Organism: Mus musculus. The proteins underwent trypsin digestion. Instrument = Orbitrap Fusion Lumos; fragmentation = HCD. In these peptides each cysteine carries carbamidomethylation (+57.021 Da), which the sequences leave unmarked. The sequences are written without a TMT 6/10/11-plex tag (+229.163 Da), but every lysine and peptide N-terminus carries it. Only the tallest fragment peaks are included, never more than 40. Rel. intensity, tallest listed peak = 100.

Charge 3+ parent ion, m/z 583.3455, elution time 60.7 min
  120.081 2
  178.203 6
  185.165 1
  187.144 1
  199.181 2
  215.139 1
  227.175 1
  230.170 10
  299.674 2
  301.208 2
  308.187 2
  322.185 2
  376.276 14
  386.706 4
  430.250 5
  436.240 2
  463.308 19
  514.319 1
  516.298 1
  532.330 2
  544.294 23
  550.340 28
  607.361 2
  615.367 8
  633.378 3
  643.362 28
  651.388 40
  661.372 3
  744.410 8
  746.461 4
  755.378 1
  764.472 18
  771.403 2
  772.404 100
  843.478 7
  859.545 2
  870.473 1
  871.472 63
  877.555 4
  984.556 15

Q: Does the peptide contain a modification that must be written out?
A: No.

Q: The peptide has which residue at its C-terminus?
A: Lysine, K.

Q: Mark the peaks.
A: 376.276 = y(1) +K, 463.308 = y(2) +S, 550.340 = y(3) +S, 651.388 = y(4) +T, 764.472 = y(5) +L, 877.555 = y(6) +I, 301.208 = b(1) +A, 430.250 = b(2) +E, 544.294 = b(3) +N, 643.362 = b(4) +V, 772.404 = b(5) +E, 871.472 = b(6) +V, 984.556 = b(7) +I, 532.330 = y(3)-H2O, 633.378 = y(4)-H2O, 746.461 = y(5)-H2O, 859.545 = y(6)-H2O, 755.378 = b(5)-NH3, 516.298 = a(3), 615.367 = a(4), 744.410 = a(5), 843.478 = a(6), 187.144 = int(LT-CO), 199.181 = int(IL-CO), 215.139 = int(LT), 227.175 = int(IL), 230.170 = cleaved tag

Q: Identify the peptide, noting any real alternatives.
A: {"AENVEVILTSSK": 0.99}

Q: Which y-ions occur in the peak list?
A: y1, y2, y3, y4, y5 and y6.

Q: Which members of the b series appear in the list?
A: b1, b2, b3, b4, b5, b6 and b7.

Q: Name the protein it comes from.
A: Cytochrome P450 4V2 (Cyp4v2, Q9DBW0), residues 105 to 116; number of other genes with the same peptide: 1.

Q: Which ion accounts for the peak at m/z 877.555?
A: m/z 877.555 is assigned as y(6), that is, the last 6 residues (ILTSSK), charge 1+.